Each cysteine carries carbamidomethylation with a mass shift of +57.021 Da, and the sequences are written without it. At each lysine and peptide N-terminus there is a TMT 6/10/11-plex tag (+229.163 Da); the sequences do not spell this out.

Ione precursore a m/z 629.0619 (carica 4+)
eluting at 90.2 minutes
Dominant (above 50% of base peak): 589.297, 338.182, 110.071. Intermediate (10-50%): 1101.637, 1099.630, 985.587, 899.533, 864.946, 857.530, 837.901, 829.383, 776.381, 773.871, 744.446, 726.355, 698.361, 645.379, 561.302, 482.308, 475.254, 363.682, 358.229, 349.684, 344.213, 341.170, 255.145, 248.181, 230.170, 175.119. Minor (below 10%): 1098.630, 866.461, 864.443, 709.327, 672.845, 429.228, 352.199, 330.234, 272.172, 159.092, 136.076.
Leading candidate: NMNHIQSDNEYKQDYR
Confidence: 0.99
Chemical formula: C101[13C]8H167N29[15N]2O35S | Theoretical neutral mass: 2512.2171 Da | Error: +0.6 ppm | Matched intensity: 61% | Backbone bonds with an ion: 9 of 15 | From protein: Nebulin (Neb, A0A571BF58) | Taxon: Mus musculus | Stretches of unproven order: S7-D8, N9-D14
Annotated peaks: 110.071 -> imm. H, 136.076 -> imm. Y, 175.119 -> y(1), 230.170 -> tag ion, 338.182 -> y(2), 344.213 -> b(1), 363.682 -> b(4)²⁺, 475.254 -> b(2), 561.302 -> a(3), 589.297 -> b(3), 672.845 -> y(8)²⁺, 698.361 -> a(4), 709.327 -> b(4)-NH3, 726.355 -> b(4), 773.871 -> y(10)²⁺, 829.383 -> y(11)-NH3²⁺, 837.901 -> y(11)²⁺
Probable second peptide in the scan: QSSIVIQPR [z=2] - 272.172 -> y(2), 645.379 -> b(4), 744.446 -> b(5), 857.530 -> b(6), 899.533 -> y(8), 985.587 -> b(7)

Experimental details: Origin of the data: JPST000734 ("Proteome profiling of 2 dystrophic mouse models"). Sample: Mus musculus. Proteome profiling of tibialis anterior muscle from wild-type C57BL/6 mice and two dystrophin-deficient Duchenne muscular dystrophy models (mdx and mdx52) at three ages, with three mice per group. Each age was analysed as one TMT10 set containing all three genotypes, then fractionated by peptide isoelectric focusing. Sample conditions: strain: C57BL/6 background; material: tibialis anterior muscle; health: mixed: healthy and Duchenne muscular dystrophy models; time: 16 weeks of age; multiplexed genotypes: wild type, mdx, mdx52 (3 mice each). The enzyme used for digestion was trypsin. Mass spectrometer: Q Exactive. Fragmentation method: HCD.